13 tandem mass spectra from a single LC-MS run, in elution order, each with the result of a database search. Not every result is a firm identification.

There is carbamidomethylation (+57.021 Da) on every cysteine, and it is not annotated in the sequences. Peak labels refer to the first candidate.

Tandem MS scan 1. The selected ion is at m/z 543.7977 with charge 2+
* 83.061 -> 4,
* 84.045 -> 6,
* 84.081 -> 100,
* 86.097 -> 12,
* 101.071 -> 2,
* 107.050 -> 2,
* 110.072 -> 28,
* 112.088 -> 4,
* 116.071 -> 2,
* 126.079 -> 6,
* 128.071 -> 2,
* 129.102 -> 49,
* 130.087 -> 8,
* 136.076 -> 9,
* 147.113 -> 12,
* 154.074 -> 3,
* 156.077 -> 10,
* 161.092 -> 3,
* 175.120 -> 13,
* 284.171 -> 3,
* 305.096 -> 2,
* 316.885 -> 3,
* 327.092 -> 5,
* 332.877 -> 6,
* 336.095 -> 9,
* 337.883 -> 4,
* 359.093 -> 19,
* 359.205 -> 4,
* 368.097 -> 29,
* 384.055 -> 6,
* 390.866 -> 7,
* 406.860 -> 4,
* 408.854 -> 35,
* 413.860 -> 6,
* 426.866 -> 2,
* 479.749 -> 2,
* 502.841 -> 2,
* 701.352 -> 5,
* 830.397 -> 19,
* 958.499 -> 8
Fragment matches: {"y1 +R": 175.12, "y3 +PS": 359.21, "y6 +ENV": 701.35, "y7 +E": 830.40, "y8 +K": 958.50, "y8 2+": 479.75, "imm E-H2O": 84.05, "imm K-NH3": 84.08, "imm R-NH3": 112.09}
Peptide: KKEENVPSR (prob. 0.90)
Modified residues: none
Monoisotopic mass: 1085.5829 Da

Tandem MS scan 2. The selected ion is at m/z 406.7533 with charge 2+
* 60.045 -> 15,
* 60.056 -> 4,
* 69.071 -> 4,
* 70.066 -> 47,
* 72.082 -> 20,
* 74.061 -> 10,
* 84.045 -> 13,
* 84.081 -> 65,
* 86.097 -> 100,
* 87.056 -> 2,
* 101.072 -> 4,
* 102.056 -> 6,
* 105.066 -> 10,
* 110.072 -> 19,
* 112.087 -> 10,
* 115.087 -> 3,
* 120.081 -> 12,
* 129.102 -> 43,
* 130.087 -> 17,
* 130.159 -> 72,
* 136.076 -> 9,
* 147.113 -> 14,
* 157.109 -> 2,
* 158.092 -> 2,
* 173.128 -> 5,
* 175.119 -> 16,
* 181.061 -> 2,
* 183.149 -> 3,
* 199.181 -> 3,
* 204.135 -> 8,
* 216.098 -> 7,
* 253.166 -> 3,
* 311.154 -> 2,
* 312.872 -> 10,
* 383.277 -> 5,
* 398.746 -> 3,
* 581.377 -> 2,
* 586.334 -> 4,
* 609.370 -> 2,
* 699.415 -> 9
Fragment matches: {"y1 +K": 147.11, "y2 +G": 204.14, "y5 +RPE": 586.33, "y6 +L": 699.42, "b3 +ILR": 383.28, "b5 +PE": 609.37, "y1-H2O": 129.10, "y1-NH3": 130.09, "a2": 199.18, "a5": 581.38, "imm P": 70.07, "imm E-H2O": 84.05, "imm K-NH3": 84.08, "imm L/I": 86.10, "imm E": 102.06, "imm R-NH3": 112.09}
Peptide: ILRPEGK (prob. 0.98)
Modified residues: none
Monoisotopic mass: 811.4916 Da

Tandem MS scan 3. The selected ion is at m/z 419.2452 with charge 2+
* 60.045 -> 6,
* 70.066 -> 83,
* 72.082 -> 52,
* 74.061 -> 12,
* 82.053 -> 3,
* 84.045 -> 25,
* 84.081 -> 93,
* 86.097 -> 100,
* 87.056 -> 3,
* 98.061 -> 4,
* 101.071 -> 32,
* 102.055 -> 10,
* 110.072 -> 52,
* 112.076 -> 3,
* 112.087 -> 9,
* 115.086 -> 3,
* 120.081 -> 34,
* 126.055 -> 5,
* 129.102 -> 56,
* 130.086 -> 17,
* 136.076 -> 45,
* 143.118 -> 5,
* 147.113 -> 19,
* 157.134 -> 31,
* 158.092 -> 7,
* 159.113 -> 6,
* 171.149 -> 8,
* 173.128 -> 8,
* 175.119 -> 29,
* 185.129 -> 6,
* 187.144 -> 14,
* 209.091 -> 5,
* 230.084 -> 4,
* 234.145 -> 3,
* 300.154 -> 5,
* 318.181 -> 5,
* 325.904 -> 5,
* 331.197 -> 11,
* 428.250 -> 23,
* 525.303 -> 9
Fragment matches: {"y1 +K": 147.11, "y2 +S": 234.15, "y3 +P": 331.20, "y4 +P": 428.25, "y5 +P": 525.30, "b2 +AI": 185.13, "y1-H2O": 129.10, "y1-NH3": 130.09, "y6-H2O 2+": 318.18, "a2": 157.13, "imm S": 60.05, "imm P": 70.07, "imm Q-NH3": 84.05, "imm K-NH3": 84.08, "imm L/I": 86.10, "imm Q": 101.07}
Peptide: AIQPPPSK (prob. 0.99)
Modified residues: none
Monoisotopic mass: 836.4756 Da

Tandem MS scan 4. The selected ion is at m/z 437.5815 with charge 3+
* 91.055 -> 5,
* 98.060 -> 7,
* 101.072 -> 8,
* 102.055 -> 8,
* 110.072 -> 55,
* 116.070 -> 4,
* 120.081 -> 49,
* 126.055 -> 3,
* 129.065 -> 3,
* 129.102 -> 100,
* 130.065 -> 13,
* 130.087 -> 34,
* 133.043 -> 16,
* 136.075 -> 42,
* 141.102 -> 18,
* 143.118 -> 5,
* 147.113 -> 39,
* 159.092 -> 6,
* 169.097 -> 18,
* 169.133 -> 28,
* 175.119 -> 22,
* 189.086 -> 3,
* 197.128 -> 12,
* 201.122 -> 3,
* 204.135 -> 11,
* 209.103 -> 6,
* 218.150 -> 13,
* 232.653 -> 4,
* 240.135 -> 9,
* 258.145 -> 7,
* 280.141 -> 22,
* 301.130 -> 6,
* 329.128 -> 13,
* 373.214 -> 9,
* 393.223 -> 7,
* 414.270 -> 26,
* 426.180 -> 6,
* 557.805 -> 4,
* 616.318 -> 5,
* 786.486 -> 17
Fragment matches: {"y1 +K": 147.11, "y2 +A": 218.15, "y4 +PV": 414.27, "y7 +PFK": 786.49, "y10 2+ +PAC": 557.81, "b2 +VP": 197.13, "y1-H2O": 129.10, "y1-NH3": 130.09, "y2-NH3": 201.12, "a2": 169.13, "int PAC": 329.13, "int PPAC": 426.18, "imm F": 120.08, "imm C(cam)": 133.04}
Peptide: VPPACPFKPVAK (prob. 0.90)
Modified residues: only the fixed ones
Monoisotopic mass: 1309.7217 Da

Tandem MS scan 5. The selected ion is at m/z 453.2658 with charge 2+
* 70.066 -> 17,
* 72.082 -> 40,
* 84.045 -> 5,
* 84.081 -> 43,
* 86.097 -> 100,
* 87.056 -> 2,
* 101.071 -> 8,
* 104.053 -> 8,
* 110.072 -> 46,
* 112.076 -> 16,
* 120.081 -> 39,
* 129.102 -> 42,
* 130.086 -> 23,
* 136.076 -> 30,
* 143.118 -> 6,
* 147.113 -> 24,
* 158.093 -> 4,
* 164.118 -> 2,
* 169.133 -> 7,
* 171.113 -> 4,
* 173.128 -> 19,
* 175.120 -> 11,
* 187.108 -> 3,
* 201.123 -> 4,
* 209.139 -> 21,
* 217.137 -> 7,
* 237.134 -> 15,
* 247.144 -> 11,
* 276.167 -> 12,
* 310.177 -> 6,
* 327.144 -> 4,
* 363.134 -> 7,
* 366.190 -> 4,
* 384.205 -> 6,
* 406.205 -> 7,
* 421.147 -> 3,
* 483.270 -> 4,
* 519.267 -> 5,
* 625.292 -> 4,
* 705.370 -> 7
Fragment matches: {"y1 +K": 147.11, "y2 +Y": 310.18, "b2 +HV": 237.13, "b3 +F": 384.21, "b4 +V": 483.27, "y1-H2O": 129.10, "y1-NH3": 130.09, "b3-H2O": 366.19, "a2": 209.14, "int VF": 247.14, "imm V": 72.08, "imm K-NH3": 84.08, "imm L/I": 86.10, "imm H": 110.07, "imm F": 120.08, "imm Y": 136.08}
Peptide: HVFVLYK (prob. 0.95)
Modified residues: none
Monoisotopic mass: 904.5171 Da

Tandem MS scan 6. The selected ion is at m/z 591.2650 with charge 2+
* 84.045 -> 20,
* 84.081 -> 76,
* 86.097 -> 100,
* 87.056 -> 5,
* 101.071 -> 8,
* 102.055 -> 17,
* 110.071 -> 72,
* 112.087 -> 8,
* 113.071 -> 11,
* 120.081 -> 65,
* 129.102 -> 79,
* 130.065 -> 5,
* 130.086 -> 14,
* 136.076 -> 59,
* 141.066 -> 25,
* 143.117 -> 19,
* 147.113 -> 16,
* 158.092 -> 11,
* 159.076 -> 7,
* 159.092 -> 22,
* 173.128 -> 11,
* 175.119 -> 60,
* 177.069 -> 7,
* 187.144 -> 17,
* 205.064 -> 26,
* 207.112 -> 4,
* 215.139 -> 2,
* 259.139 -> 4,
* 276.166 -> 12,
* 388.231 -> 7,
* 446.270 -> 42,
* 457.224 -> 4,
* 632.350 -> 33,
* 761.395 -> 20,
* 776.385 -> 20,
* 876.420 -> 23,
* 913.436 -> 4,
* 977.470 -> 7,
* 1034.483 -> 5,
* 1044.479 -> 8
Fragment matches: {"y1 +R": 175.12, "y2 +T": 276.17, "y4 +GL": 446.27, "y5 +W": 632.35, "y6 +E": 761.40, "y7 +D": 876.42, "y8 +T": 977.47, "y9 +G": 1034.48, "b2 +M[Oxidation]G": 205.06, "y1-NH3": 158.09, "y2-NH3": 259.14, "b2-CH4SO": 141.07, "a2": 177.07, "imm E-H2O": 84.05, "imm L/I": 86.10, "imm E": 102.06, "imm R-NH3": 112.09, "imm W": 159.09}
Peptide: M[Oxidation]GTDEWGLTR (prob. 0.99)
Modified residues: oxidation on M1
Monoisotopic mass: 1180.5183 Da

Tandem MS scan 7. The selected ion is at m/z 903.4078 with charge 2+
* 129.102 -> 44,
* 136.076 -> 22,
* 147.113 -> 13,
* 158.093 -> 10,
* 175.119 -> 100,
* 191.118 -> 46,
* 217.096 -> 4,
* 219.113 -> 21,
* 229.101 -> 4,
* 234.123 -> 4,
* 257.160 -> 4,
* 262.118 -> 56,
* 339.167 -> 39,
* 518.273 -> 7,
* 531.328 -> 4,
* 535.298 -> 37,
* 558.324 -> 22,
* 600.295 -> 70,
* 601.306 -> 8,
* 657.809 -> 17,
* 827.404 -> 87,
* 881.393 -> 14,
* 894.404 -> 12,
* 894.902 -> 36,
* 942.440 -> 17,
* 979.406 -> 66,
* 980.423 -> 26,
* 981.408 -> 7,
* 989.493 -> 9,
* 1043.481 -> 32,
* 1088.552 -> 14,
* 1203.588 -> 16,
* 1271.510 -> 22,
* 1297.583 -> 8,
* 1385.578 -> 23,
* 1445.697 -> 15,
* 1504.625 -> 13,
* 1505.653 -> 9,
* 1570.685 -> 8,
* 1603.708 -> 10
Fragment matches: {"y1 +R": 175.12, "y4 +NFV": 535.30, "y6 +YE": 827.40, "y7 +D": 942.44, "y8 +T": 1043.48, "y9 2+ +R": 600.30, "y10 2+ +D": 657.81, "b2 +AF": 219.11, "b9": 979.41, "b11 +YE": 1271.51, "b12 +N": 1385.58, "y1-NH3": 158.09, "y2-NH3": 257.16, "y4-NH3": 518.27, "y10-NH3": 1297.58, "y13-NH3": 1570.69, "a2": 191.12, "p-H2O 2+": 894.40, "p-NH3 2+": 894.90, "int NF-CO": 234.12, "int NF": 262.12, "imm Y": 136.08}
Peptide: AFGSEDRTDYENFVR (prob. 0.99)
Modified residues: none
Monoisotopic mass: 1804.8016 Da

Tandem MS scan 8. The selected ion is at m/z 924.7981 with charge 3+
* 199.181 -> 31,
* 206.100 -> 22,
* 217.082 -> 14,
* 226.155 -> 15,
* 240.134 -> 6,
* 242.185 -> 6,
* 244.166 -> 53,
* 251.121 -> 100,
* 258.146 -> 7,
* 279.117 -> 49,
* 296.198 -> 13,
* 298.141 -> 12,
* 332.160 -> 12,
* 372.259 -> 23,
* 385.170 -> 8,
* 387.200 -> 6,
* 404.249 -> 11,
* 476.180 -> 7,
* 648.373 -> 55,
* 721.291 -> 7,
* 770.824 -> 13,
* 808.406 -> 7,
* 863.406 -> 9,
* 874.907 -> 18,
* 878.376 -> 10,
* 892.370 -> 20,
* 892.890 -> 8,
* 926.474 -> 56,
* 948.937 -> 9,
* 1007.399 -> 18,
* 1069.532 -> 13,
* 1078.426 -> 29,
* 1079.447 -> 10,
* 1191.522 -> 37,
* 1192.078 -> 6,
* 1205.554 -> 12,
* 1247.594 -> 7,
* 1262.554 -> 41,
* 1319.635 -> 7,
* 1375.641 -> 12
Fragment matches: {"y2 +PK": 244.17, "y3 +K": 372.26, "y18 2+": 1069.53, "b2 +MF": 279.12, "y2-H2O": 226.16, "b19-NH3 2+": 1079.45, "b21-H2O 2+": 1192.08, "a2": 251.12, "int LGS-H2O": 240.13, "int LGS": 258.15, "int PVV": 296.20}
Peptide: MFLGSVSNYCTNHAHCPVVIIKPK (prob. 0.60); other (prob. 0.40)

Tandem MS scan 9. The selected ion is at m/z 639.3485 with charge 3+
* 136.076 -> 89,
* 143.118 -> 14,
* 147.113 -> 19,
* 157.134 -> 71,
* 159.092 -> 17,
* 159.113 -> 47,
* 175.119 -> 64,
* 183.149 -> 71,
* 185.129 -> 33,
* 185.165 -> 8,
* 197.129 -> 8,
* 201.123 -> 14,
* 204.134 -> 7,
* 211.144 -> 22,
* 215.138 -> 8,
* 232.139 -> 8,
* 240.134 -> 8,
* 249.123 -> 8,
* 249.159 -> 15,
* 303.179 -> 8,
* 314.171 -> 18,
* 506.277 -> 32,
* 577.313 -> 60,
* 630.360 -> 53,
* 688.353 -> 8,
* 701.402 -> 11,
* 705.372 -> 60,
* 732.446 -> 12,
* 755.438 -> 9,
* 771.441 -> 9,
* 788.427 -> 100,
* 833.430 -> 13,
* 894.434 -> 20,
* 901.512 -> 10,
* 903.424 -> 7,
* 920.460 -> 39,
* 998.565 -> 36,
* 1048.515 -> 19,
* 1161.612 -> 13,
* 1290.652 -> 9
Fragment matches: {"y1 +R": 175.12, "y4 +TVM": 506.28, "y5 +A": 577.31, "y6 +Q": 705.37, "y7 +Q": 833.43, "y8 +S": 920.46, "y9 +Q": 1048.52, "y10 +I": 1161.61, "y11 +E": 1290.65, "b2 +AL": 185.13, "b3 +E": 314.17, "b7": 755.44, "y6-NH3": 688.35, "a2": 157.13, "int TV": 201.12}
Peptide: ALEALKEIQSQQATVMR (prob. 0.99)
Modified residues: none
Monoisotopic mass: 1915.0197 Da

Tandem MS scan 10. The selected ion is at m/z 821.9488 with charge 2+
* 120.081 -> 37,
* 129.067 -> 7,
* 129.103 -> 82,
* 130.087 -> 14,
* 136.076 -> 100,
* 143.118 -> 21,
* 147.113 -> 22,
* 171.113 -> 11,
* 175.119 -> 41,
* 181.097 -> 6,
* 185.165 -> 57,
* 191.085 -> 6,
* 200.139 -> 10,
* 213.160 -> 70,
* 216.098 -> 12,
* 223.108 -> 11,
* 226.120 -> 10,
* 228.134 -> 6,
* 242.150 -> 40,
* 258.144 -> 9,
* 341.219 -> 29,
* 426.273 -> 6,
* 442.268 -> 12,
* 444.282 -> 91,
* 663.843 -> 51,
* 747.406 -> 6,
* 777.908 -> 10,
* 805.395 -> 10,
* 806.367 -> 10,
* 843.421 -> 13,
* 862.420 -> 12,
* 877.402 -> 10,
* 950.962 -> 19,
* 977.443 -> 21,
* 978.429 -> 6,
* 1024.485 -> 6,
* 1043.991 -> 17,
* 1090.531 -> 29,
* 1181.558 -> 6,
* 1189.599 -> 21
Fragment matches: {"y1 +K": 147.11, "y4 +PTV": 444.28, "y8": 862.42, "y9 +D": 977.44, "y10 +L": 1090.53, "y11 +V": 1189.60, "b2 +LV": 213.16, "y1-H2O": 129.10, "y1-NH3": 130.09, "y4-H2O": 426.27, "a2": 185.17, "int VIQ": 341.22}
Peptide: LVIQVLDDSTDPTVK (prob. 0.99)
Modified residues: none
Monoisotopic mass: 1641.8825 Da

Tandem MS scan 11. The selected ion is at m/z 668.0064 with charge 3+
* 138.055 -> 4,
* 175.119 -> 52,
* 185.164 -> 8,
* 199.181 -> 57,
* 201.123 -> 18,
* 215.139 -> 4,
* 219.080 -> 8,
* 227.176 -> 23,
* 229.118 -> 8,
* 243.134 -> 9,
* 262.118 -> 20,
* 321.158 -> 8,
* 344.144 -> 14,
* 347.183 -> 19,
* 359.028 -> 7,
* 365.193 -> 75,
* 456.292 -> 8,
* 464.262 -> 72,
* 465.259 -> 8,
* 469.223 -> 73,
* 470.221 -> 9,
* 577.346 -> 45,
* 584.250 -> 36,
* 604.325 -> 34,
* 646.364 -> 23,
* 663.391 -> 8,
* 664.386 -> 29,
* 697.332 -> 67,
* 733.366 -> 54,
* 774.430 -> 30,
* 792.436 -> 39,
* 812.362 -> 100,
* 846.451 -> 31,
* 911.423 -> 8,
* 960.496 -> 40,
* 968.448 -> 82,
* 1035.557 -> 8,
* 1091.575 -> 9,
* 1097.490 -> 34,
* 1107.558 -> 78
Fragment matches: {"y1 +R": 175.12, "y3 +MY": 469.22, "y4 +D": 584.25, "y5 +L": 697.33, "y6 +D": 812.36, "y7 +V": 911.42, "y8 +G": 968.45, "y9 +E": 1097.49, "b3 +NLH": 365.19, "b4 +V": 464.26, "b5 +L": 577.35, "b7 +SQ": 792.44, "b10 +LEG": 1091.58, "y2-NH3": 321.16, "b3-H2O": 347.18, "b6-H2O": 646.36, "b7-H2O": 774.43, "int LS": 201.12, "int LE-CO": 215.14, "int DL": 229.12, "int LE": 243.13, "int DLD": 344.14}
Peptide: NLHVLSQLEGVDLDMYR (prob. 0.99)
Modified residues: none
Monoisotopic mass: 2000.9990 Da

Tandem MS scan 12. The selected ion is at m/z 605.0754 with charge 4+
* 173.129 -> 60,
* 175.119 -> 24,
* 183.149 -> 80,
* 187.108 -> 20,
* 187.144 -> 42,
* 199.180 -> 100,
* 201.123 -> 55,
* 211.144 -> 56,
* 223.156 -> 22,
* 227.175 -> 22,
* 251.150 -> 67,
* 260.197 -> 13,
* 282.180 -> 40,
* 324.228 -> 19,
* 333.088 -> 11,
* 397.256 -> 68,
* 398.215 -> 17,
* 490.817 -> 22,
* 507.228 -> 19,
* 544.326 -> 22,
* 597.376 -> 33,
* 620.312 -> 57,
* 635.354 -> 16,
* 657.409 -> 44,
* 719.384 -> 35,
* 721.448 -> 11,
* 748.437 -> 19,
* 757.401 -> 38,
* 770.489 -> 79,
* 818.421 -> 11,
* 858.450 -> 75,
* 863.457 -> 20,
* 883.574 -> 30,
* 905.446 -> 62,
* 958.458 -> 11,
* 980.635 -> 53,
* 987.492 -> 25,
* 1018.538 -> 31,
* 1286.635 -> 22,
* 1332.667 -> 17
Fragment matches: {"y2 +LK": 260.20, "y3 +H": 397.26, "y5 +SL": 597.38, "y6 +C": 757.40, "y7 +T": 858.45, "y8 +E": 987.49, "y11 +ADL": 1286.64, "b2 +VS": 187.11, "b3-H2O": 282.18}
Peptide: VSLISGPQHLVADLETCSLHLK (prob. 0.90)
Modified residues: only the fixed ones
Monoisotopic mass: 2416.2784 Da
Likely co-fragmented peptide: IIPLIIFHLK/2 at m/z 603.90, with b2 227.18, b3 324.23, y4 544.33, y5 657.41, y6 770.49, y7 883.57, y8 980.64

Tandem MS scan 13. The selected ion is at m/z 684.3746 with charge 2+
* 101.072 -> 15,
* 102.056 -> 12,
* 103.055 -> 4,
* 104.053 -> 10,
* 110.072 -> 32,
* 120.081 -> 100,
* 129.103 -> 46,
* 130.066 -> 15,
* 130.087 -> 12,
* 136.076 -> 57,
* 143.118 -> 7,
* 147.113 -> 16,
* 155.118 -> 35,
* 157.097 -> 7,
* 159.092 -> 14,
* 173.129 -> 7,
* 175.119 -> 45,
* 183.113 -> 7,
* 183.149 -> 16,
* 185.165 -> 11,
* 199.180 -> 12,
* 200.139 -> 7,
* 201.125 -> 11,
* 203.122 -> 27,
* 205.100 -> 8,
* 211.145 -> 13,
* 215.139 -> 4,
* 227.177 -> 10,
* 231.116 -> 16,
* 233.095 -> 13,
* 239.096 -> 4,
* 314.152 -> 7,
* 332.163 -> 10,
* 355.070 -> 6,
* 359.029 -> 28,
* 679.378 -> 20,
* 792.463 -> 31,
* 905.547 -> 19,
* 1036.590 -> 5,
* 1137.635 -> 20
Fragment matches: {"y1 +R": 175.12, "y5": 679.38, "y6 +L": 792.46, "y7 +I": 905.55, "y8 +M": 1036.59, "y9 +T": 1137.64, "b2 +VM": 231.12, "b3 +T": 332.16, "b3-H2O": 314.15, "a2": 203.12, "imm E": 102.06, "imm M": 104.05, "imm Y": 136.08}
Peptide: VMTMILYEVLR (prob. 0.75); VMTMIIYEVLR (prob. 0.25)

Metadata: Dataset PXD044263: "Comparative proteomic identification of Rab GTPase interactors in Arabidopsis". Derived from Arabidopsis thaliana. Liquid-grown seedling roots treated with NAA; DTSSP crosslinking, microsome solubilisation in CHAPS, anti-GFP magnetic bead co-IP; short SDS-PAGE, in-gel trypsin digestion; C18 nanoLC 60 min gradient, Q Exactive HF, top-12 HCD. Sample conditions: strain: Col-0; material: roots; treatment: naphthyl acetic acid; dose: 5 µM; time: 3 days after treatment (17 days growth); medium: 0.3x Murashige and Skoog, 1% sucrose, liquid; extract: anti-GFP co-immunoprecipitation of crosslinked microsomes. The proteins underwent trypsin digestion.